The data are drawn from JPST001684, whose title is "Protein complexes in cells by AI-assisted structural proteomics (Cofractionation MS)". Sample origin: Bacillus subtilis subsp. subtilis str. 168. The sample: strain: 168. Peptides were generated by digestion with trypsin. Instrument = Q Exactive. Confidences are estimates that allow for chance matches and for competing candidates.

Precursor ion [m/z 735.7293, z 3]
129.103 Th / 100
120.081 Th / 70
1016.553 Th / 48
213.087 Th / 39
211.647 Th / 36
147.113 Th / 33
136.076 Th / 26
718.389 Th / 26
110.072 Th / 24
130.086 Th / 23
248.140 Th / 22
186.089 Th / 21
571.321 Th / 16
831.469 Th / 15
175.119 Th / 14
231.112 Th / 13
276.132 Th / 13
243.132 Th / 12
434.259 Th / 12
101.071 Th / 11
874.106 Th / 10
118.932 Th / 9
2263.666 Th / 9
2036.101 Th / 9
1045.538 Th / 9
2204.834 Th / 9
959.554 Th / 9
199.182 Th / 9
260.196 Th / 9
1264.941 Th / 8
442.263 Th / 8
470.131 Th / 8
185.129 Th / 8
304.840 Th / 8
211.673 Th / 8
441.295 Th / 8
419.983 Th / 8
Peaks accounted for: {"147.113": "y1", "260.196": "y2", "434.259": "y4", "571.321": "y5", "718.389": "y6", "831.469": "y7", "1016.553": "y9", "276.132": "b2", "129.103": "y1-H2O", "130.086": "y1-NH3", "101.071": "a1", "248.140": "a2", "186.089": "internal-GQ", "213.087": "internal-PD", "243.132": "internal-LE", "442.263": "internal-KLEA", "110.072": "immonium H", "120.081": "immonium F"}
Assignment: QFFKLEAPDIGQLFHSSLK
Estimated confidence: 90%
Could also be: -
Modifications: none | Precursor mass error: +1.4 ppm | Protein: ATP-dependent helicase/deoxyribonuclease subunit B (addB, P23477) | Organism: Bacillus subtilis | Neutral mass: 2204.166 Da